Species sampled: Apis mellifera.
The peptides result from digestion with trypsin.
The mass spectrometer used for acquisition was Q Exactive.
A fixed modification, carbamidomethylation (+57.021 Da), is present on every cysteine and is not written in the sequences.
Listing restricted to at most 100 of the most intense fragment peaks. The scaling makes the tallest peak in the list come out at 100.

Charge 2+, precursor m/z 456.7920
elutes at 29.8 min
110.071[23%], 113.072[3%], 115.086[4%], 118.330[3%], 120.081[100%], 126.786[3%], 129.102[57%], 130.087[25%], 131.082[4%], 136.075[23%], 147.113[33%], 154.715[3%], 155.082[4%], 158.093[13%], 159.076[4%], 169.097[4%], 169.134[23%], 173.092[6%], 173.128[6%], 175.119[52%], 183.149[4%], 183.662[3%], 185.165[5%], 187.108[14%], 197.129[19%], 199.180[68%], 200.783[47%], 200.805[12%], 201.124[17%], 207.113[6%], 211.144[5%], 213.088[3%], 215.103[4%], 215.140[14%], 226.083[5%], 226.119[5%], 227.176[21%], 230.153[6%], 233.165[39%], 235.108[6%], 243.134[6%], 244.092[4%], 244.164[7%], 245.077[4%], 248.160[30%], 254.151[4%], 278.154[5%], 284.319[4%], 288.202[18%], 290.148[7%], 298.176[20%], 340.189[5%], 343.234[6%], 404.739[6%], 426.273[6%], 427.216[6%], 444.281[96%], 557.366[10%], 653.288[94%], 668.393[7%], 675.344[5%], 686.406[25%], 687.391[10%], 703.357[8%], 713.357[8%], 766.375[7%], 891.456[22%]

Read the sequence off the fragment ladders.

The precursor ion (m/z 456.7920, charge 2+) has a neutral mass of 911.569 Da.

y series, read from the C-terminus, starting from water plus a proton (19.018):
y1 147.113: +128.095 = K
y2 248.160: +101.047 = T
y4 444.281: +196.121 = a gap that could be P + V
y5 557.366: +113.085 = L/I
y6 686.406: +129.040 = E
From the last y ion to the intact peptide (MH+): 226.17 = perhaps L/I + L/I

These steps get as far as [gap 226.17]EL[gap 196.121]TK, leaving the gaps open. I and L are not distinguished.

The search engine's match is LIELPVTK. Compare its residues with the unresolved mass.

226.17 = LI (calculated 226.168)
196.121 = PV (calculated 196.121)
Its calculated mass is 911.569 Da, and the precursor gives 911.569.

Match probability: 99%
What each peak is:
m/z 147.113: y1
m/z 248.160: y2
m/z 444.281: y4
m/z 557.366: y5
m/z 686.406: y6
m/z 227.176: b2
m/z 129.102: y1-H2O
m/z 130.087: y1-NH3
m/z 426.273: y4-H2O
m/z 668.393: y6-H2O
m/z 199.180: a2
m/z 298.176: internal PVT
m/z 340.189: internal ELP